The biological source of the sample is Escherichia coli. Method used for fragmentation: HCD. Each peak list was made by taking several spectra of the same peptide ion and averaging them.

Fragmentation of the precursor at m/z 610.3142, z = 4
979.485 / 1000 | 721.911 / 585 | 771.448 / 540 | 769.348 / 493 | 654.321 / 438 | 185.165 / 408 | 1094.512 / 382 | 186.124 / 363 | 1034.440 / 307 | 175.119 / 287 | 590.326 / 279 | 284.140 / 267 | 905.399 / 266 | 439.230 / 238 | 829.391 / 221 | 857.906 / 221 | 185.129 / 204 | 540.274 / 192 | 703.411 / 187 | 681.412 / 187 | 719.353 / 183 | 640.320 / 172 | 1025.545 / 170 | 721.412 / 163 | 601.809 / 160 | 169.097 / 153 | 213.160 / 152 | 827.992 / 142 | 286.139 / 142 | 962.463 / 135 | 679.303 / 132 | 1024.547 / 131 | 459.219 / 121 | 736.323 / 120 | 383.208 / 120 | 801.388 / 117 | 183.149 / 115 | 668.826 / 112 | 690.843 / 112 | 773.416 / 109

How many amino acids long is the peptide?
Residues: 21.

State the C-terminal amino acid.
Arginine [R].

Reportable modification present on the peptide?
Modified: yes (carboxymethylation on W5).

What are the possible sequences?
  LVKPW(+58.01)VGGYTGKDPLDNTYTR (confidence 99%)

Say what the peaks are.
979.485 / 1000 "y8" | 721.911 / 585 "n/a" | 771.448 / 540 "n/a" | 769.348 / 493 "y6" | 654.321 / 438 "y5" | 185.165 / 408 "a2" | 1094.512 / 382 "y9" | 186.124 / 363 "GK internal" | 1034.440 / 307 "n/a" | 175.119 / 287 "y1" | 590.326 / 279 "n/a" | 284.140 / 267 "n/a" | 905.399 / 266 "n/a" | 439.230 / 238 "y3" | 829.391 / 221 "y15²⁺" | 857.906 / 221 "n/a" | 185.129 / 204 "n/a" | 540.274 / 192 "y4" | 703.411 / 187 "n/a" | 681.412 / 187 "n/a" | 719.353 / 183 "n/a" | 640.320 / 172 "y11²⁺" | 1025.545 / 170 "n/a" | 721.412 / 163 "n/a" | 601.809 / 160 "n/a" | 169.097 / 153 "n/a" | 213.160 / 152 "b2" | 827.992 / 142 "n/a" | 286.139 / 142 "n/a" | 962.463 / 135 "y8-NH3" | 679.303 / 132 "n/a" | 1024.547 / 131 "n/a" | 459.219 / 121 "n/a" | 736.323 / 120 "n/a" | 383.208 / 120 "n/a" | 801.388 / 117 "n/a" | 183.149 / 115 "n/a" | 668.826 / 112 "n/a" | 690.843 / 112 "y12²⁺" | 773.416 / 109 "n/a"

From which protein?
Periplasmic oligopeptide-binding protein OppA (oppA, P23843), residues 516 to 536.

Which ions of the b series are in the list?
b2.